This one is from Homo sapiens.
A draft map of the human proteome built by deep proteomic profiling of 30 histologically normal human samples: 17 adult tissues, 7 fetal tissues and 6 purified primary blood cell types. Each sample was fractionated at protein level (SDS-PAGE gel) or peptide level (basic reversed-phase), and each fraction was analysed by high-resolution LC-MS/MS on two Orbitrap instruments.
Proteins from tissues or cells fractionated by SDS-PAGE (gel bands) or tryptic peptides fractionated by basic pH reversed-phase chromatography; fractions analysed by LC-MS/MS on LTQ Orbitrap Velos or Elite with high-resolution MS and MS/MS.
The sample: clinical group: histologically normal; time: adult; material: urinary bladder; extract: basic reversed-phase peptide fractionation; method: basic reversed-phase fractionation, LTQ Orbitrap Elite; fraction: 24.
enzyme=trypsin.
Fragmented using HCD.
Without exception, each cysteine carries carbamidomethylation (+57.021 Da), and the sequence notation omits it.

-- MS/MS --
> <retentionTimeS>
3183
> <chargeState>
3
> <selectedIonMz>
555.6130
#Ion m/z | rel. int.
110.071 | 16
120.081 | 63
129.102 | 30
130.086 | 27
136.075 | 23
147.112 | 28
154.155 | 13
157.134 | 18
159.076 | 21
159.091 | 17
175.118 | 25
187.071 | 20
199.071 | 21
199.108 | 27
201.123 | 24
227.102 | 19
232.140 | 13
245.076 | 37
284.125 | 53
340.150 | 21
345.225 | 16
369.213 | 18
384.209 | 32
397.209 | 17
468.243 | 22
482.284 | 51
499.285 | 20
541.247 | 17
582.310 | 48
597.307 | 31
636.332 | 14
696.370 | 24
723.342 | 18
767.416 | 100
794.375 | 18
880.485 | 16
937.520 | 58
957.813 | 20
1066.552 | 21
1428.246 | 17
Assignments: 175.118: y(1); 232.140: y(2); 345.225: y(3); 482.284: y(4); 597.307: y(5); 696.370: y(6); 767.416: y(7); 384.209: y(7)++; 880.485: y(8); 937.520: y(9); 1066.552: y(10); 582.310: y(11)++; 245.076: b(2); 340.150: b(3)-H2O; 159.076: internal EG-CO; 187.071: internal EG; 199.108: internal PE-CO; 227.102: internal PE; 284.125: internal PEG; 397.209: internal PEGI; 468.243: internal PEGIA; 110.071: H immonium
Candidate: Q(+0.98)DLGSPEGIAVDHLGR - 99%
Theoretical neutral mass: 1663.8166 Da | Precursor error: +0.4 ppm | Bond coverage: 12 of 15 | Taxon: Homo sapiens | Precursor neutral mass: 1663.817 Da | Order taken from the database: Q1-D2, L3-S5